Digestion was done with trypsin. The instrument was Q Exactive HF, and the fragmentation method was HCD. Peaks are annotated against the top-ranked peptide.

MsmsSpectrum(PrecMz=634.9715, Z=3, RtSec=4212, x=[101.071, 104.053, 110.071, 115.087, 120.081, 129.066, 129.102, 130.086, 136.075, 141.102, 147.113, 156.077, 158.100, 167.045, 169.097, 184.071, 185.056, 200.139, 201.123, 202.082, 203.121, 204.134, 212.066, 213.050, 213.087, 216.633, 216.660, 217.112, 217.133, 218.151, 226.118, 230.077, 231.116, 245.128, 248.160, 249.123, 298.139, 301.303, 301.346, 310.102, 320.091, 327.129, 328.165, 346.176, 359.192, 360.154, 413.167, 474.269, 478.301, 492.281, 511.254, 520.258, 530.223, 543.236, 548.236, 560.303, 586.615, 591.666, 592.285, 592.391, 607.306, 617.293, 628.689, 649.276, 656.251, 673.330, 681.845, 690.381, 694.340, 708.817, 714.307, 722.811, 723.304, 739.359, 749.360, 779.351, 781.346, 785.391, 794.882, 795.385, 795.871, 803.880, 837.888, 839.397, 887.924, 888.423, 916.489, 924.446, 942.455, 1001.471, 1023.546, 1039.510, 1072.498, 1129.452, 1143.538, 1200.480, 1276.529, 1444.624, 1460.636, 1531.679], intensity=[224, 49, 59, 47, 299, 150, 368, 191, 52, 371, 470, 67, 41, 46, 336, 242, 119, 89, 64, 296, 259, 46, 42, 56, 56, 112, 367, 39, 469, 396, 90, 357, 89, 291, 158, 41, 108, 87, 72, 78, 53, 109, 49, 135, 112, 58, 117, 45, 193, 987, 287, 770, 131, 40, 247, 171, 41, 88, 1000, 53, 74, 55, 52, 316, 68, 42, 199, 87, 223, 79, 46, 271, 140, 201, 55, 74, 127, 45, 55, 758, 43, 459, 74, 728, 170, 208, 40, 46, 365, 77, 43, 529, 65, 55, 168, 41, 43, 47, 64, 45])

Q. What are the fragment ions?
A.
101.071 a2
120.081 imm. F
129.066 b2
129.102 y1-H2O
130.086 y1-NH3
147.113 y1
200.139 y2-H2O
201.123 y2-NH3
218.151 y2
226.118 b3
298.139 int(PAE)
360.154 int(PDF)
413.167 int(PAED)
478.301 y4
560.303 y10^2
592.285 y16^3
656.251 int(PAEDQD)
673.330 y12-NH3^2
681.845 y12^2
690.381 y6
739.359 y13^2
794.882 y14-H2O^2
803.880 y14^2
839.397 y15^2
887.924 y16^2
888.423 y16^2 13C

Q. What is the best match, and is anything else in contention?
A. GAPAEDQDCGRLPDFIAK (confidence 0.99)
Probably mixed in: NDPFTSDPFTK (2+, m/z 634.79): b2 230.077, y2 248.160, b3 327.129, y4 492.281, y5 607.306, y6 694.340, y7 795.385, y8 942.455, y9 1039.510